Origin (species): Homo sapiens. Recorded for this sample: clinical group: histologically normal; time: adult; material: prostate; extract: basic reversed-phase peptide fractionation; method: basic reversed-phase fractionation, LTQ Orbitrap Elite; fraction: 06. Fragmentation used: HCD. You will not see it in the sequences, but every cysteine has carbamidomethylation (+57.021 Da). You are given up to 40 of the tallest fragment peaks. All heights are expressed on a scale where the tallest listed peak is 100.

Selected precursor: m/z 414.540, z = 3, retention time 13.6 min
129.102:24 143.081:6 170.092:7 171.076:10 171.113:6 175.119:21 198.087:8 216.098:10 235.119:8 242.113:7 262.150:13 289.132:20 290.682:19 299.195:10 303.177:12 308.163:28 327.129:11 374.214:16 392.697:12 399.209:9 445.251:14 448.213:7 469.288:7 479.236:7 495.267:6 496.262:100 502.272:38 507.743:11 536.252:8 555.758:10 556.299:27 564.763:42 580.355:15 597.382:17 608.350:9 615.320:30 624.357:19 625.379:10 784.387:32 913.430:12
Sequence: IGGTECKPHSR
Confidence in the match: very strong
Next best: none in contention
Modifications: only the fixed ones; Formula: C50H84N18O17S; Intensity explained: 52%; Bond coverage: 10 of 10; Protein: Chymase (CMA1, P23946); Residues: 23-33; Protein's organism: Homo sapiens; Observed mass: 1240.598 Da
Ion assignments:
* 171.113 = b2
* 175.119 = y1
* 198.087 = GGT-H2O internal
* 216.098 = GGT internal
* 235.119 = PH internal
* 262.150 = y2
* 289.132 = CK internal
* 392.697 = y6²⁺
* 399.209 = y3
* 448.213 = y7-H2O²⁺
* 479.236 = y4-NH3
* 496.262 = y4
* 507.743 = y8²⁺
* 536.252 = y9²⁺
* 555.758 = y10-H2O²⁺
* 564.763 = y10²⁺
* 624.357 = y5
* 784.387 = y6
* 913.430 = y7